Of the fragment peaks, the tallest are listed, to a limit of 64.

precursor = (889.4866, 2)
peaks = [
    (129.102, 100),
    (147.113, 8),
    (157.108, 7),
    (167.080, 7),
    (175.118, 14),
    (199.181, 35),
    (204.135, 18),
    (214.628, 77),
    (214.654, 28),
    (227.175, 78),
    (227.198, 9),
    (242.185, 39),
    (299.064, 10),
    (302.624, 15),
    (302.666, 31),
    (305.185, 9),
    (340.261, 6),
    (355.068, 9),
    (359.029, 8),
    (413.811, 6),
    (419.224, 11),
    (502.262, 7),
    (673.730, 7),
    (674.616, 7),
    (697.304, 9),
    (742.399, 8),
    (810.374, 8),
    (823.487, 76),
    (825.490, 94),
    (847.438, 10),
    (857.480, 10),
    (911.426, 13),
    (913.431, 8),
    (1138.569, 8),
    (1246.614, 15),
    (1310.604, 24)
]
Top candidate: ILLKGDNITLM[Oxidation]MNTGK
Conf.: low, 50%
Other candidates: ILLKGDNITLMM[Oxidation]NTGK [low, 50%]
Localization is not certain.
Neutral mass: 1776.959 Da
Marked peaks, taking the likeliest candidate:
y1-H2O+	129.102
y1+	147.113
a2+	199.181
y2+	204.135
b2+	227.175
y3+	305.185
b3+	340.261
y4+	419.224
y6+	697.304
y7+	810.374
y8-CH4SO+	847.438
p-CH4SO++	857.480
y8+	911.426
y10+	1138.569
y12-CH4SO+	1246.614
y12+	1310.604

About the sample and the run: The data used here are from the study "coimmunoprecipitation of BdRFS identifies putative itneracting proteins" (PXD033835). Species sampled: Brachypodium distachyon. Sample details: material: leaf; health: healthy; extract: co-immunoprecipitation eluate, in-gel trypsin digest. enzyme=trypsin. Run on Q Exactive HF, fragmented with HCD.